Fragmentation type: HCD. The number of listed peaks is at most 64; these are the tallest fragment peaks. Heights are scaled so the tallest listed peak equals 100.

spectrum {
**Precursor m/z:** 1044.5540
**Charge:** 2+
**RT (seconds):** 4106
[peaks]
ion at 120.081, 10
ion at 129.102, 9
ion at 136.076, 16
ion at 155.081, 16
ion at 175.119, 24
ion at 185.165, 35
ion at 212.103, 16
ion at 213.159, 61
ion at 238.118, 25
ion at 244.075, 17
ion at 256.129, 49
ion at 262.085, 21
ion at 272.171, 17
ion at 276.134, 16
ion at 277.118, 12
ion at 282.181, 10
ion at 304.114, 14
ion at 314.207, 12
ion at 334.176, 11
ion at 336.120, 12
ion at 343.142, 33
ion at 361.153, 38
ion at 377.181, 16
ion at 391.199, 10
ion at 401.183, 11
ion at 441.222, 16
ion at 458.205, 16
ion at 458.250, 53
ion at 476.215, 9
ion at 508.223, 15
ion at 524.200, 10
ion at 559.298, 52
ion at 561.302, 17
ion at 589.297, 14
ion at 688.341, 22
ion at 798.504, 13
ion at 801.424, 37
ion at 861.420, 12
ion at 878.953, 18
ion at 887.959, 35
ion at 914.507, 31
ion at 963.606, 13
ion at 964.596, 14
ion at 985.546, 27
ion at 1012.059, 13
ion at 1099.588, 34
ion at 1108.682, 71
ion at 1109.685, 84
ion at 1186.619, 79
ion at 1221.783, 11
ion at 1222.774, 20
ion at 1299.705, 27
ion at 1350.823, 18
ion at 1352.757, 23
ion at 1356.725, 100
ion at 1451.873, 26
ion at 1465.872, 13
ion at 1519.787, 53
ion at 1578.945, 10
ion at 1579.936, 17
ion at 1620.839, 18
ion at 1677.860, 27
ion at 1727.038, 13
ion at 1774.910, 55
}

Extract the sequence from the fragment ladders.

The precursor m/z of 1044.5540 at charge 2+ translates to a neutral mass of 2087.093 Da.

y ladder, read from the C-terminal end, beginning with water plus a proton (19.018):
y1 175.119: +156.101 = R
y3 458.250: +283.131 = possibly P + W (order not shown)
y4 559.298: +101.048 = T
y5 688.341: +129.043 = E
y6 801.424: +113.083 = L/I
y7 914.507: +113.083 = L/I
y8 985.546: +71.039 = A
y9 1099.588: +114.042 = N
y10 1186.619: +87.031 = S
y11 1299.705: +113.086 = L/I
y12 1356.725: +57.020 = G
y13 1519.787: +163.062 = Y
y14 1620.839: +101.052 = T
y15 1677.860: +57.021 = G
y16 1774.910: +97.050 = P
Final y -> MH+: 313.19 = a gap that this step does not resolve

Starting from a proton (1.007), the b series reads from the N-terminus:
b2 213.159: +212.152 = possibly L/I + V (order not shown)
b3 314.207: +101.048 = T

The steps fix <gap 212.152>TPGTYGLSNALLET<gap 283.131>R, where a mass stands for residues that they leave open. Mass does not tell L from I, so L stands for either.

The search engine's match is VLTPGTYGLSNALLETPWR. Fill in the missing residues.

VL weighs 212.152, for the gap of 212.152.
PW weighs 283.132, for the gap of 283.131.
Calculated mass 2087.105 Da; observed 2087.093 Da.

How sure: 90%
Peak identities:
- 175.119: y1
- 458.250: y3
- 559.298: y4
- 688.341: y5
- 801.424: y6
- 914.507: y7
- 985.546: y8
- 1099.588: y9
- 1186.619: y10
- 1299.705: y11
- 1356.725: y12
- 1519.787: y13
- 1620.839: y14
- 1677.860: y15
- 1774.910: y16
- 887.959: y16++
- 213.159: b2
- 314.207: b3
- 441.222: y3-NH3
- 878.953: y16-H2O++
- 185.165: a2
- 155.081: internal PG
- 238.118: internal TPG-H2O
- 256.129: internal TPG
- 334.176: internal YGL
- 476.215: internal PGTYG
- 589.297: internal PGTYGL
- 136.076: immonium Y